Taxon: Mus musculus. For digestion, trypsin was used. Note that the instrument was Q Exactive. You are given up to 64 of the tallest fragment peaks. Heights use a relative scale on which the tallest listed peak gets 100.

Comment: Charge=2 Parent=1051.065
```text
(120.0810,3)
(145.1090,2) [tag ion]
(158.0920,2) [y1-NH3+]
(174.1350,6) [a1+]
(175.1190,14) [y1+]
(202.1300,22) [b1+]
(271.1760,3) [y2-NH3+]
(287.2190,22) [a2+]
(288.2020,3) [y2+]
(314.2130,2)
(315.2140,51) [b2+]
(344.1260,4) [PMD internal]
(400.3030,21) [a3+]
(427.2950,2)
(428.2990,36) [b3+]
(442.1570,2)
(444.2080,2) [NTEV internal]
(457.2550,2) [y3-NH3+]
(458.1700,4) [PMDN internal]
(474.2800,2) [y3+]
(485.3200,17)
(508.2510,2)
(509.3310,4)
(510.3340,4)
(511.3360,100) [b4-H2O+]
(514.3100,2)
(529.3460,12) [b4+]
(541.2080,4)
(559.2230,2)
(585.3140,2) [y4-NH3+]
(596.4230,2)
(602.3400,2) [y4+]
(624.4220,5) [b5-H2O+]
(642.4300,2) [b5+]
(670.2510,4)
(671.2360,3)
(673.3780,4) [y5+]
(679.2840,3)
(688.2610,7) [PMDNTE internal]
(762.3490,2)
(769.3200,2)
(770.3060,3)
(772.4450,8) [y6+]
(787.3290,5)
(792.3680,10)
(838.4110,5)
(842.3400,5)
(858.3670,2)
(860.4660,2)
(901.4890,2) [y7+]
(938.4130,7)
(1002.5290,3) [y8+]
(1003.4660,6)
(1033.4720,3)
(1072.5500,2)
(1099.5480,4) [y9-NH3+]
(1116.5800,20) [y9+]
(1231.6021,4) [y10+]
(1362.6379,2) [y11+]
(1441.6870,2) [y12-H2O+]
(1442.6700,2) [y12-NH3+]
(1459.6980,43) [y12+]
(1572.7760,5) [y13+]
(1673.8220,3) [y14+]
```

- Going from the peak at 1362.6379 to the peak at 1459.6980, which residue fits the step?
  They sit 97.0601 apart, and that matches proline (P) (residue mass 97.0528).

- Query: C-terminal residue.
  Arginine (R).

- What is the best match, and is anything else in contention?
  {"(+144.10)-GLLTIPMDNTEVAQWLR": 0.99}

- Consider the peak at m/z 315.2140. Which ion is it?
  The ion at m/z 315.2140 is b2+, corresponding to the first 2 residues (GL), charge 1+.

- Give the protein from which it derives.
  Golgi-specific brefeldin A-resistance guanine nucleotide exchange factor 1 (Gbf1, Q6DFZ1), residues 725 to 741.